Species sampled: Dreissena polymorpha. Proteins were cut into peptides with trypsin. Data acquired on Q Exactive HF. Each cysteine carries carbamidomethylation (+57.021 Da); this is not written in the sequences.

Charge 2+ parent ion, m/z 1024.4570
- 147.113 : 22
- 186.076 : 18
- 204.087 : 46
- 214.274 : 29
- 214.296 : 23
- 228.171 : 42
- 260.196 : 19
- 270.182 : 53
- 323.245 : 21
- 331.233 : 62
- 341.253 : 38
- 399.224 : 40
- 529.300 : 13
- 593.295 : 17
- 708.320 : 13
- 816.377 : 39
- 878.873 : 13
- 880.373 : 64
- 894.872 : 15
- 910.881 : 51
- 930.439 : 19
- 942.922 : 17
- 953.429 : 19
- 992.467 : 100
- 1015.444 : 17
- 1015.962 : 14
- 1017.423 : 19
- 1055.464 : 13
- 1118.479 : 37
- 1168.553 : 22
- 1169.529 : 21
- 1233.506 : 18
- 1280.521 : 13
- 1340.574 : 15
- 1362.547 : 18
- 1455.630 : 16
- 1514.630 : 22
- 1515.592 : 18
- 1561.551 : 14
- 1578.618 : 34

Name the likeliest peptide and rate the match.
{"VKLESQ(+0.98)EDTHGDDM(+15.99)DALK": 0.98}

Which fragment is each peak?
147.113 → y1
228.171 → b2
260.196 → y2
323.245 → b3-H2O
331.233 → y3
341.253 → b3
529.300 → y5-CH4SO
593.295 → y5
708.320 → y6
816.377 → y8-CH4SO
878.873 → y16-CH4SO(2+)
880.373 → y8
894.872 → b16(2+)
910.881 → y16(2+)
930.439 → b8
953.429 → y9-CH4SO
992.467 → precursor-CH4SO(2+)
1015.444 → precursor-H2O(2+)
1015.962 → precursor-NH3(2+)
1017.423 → y9
1118.479 → y10
1168.553 → b10
1233.506 → y11
1340.574 → b12
1362.547 → y12
1455.630 → b13
1514.630 → y14-CH4SO
1578.618 → y14

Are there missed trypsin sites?
Missed cleavage count: 1; located after K2.

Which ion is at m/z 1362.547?
The ion observed at m/z 1362.547 is y12. It represents the last 12 residues (EDTHGDDMDALK), charge 1+.

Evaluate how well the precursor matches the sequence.
Computed m/z 1024.4599, giving -2.8 ppm error.

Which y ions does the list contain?
y1, y2, y3, y5, y6, y8, y9, y10, y11, y12, y14 and y16.